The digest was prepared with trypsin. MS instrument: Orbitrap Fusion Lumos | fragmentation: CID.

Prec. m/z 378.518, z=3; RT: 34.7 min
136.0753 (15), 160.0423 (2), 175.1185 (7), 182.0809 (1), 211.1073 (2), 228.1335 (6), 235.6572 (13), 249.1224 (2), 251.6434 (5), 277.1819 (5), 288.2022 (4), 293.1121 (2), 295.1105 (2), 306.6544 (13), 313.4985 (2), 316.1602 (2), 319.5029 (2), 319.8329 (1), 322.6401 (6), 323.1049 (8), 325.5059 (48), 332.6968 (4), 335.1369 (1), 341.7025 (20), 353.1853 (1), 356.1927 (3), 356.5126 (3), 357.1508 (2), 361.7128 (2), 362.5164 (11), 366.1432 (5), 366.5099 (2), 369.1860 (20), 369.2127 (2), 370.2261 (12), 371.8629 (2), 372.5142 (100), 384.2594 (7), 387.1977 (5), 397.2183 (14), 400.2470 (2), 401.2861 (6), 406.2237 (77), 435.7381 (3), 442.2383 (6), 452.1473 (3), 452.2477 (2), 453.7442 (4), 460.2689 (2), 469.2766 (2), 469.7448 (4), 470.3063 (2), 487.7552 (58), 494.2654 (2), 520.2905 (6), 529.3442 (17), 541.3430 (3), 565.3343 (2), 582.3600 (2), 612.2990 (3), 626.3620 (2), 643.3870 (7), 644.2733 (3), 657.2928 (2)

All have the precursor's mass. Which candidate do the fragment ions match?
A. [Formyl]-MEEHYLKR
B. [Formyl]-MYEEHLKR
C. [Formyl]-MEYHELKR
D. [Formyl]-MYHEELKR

Final answer: B, [Formyl]-MYEEHLKR. How many b and y ions does each candidate match? 3 for A, 8 for B, 6 for C and 6 for D.

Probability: 85%
Assignments:
- 136.0753: immonium Y
- 160.0423: b1
- 175.1185: y1
- 277.1819: y4 2+
- 293.1121: int. YE
- 295.1105: a2
- 323.1049: b2
- 325.5059: y7 3+
- 332.6968: y5-H2O 2+
- 341.7025: y5 2+
- 372.5142: precursor-H2O 3+
- 397.2183: y6-H2O 2+
- 406.2237: y6 2+
- 452.1473: b3
- 487.7552: y7 2+